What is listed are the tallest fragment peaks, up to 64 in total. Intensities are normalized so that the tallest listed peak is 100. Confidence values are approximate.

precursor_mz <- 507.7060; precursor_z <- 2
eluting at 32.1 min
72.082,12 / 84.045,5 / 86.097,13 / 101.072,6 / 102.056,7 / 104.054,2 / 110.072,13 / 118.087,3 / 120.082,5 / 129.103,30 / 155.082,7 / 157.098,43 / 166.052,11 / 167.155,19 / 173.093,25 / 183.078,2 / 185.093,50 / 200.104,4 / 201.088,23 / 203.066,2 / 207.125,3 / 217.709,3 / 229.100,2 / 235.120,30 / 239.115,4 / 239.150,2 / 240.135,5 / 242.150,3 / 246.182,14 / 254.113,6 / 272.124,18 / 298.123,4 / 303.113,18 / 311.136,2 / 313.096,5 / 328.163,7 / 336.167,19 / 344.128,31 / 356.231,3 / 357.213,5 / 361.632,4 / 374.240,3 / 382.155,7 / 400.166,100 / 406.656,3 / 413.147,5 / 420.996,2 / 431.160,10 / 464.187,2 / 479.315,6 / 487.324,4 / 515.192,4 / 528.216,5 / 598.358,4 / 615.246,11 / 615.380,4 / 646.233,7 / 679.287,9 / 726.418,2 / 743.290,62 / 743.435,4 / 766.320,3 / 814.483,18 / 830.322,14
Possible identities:
1. SPSPMDPHM(+15.99) | secure, 99%
Theoretical neutral mass: 1013.3947 Da; Intensity explained: 65%; Cleavages seen: 8 of 8; Residues the ladder does not order: none
Assigned peaks:
- 102.056: y1-CH4SO
- 104.054: Imm-M
- 110.072: Imm-H
- 157.098: a2
- 166.052: y1
- 185.093: b2
- 207.125: int. PH-CO
- 229.100: int. PM
- 235.120: int. PH
- 239.115: y2-CH4SO
- 254.113: b3-H2O
- 272.124: b3
- 303.113: y2
- 336.167: y3-CH4SO
- 344.128: int. PMD
- 382.155: y3-H2O
- 400.166: y3
- 406.656: y7-H2O(2+)
- 431.160: int. SPMD
- 464.187: y8(2+)
- 515.192: y4
- 528.216: int. PSPMD
- 615.246: b6
- 646.233: y5
- 679.287: y6-CH4SO
- 743.290: y6
- 766.320: y7-CH4SO
- 830.322: y7

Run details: Biological source: Homo sapiens. Conditions of this sample: extract: MHC class I immunoprecipitated peptides. A protease was not used on the sample before the peptides were measured. Acquisition was done on orbitrap.